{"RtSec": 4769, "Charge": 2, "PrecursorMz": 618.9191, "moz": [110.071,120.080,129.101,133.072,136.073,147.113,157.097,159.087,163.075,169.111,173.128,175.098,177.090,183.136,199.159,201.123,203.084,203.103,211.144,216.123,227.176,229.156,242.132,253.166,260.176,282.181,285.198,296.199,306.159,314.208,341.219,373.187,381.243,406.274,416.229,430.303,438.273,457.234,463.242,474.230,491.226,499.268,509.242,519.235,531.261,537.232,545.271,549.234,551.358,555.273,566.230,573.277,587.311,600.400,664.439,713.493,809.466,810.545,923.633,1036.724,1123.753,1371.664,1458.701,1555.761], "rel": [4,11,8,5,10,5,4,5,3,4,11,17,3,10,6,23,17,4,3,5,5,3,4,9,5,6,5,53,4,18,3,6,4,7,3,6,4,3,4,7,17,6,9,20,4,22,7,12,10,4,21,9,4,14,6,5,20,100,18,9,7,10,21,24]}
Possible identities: {"LSILPIAVGLLK": 0.50, "ISILPIAVGLLK": 0.50}
Mass alone cannot separate the I and L versions.
Measured neutral mass: 1235.824 Da
Labelled peaks (best match): 129.101 (y1-H2O+); 147.113 (y1+); 173.128 (a2+); 201.123 (b2+); 282.181 (PIA internal); 296.199 (b3-H2O+); 314.208 (b3+); 341.219 (IAVG internal); 430.303 (y4+); 438.273 (PIAVG internal); 551.358 (PIAVGL internal); 713.493 (y7+); 810.545 (y8+); 923.633 (y9+); 1036.724 (y10+); 1123.753 (y11+)

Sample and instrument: Cleaved with trypsin.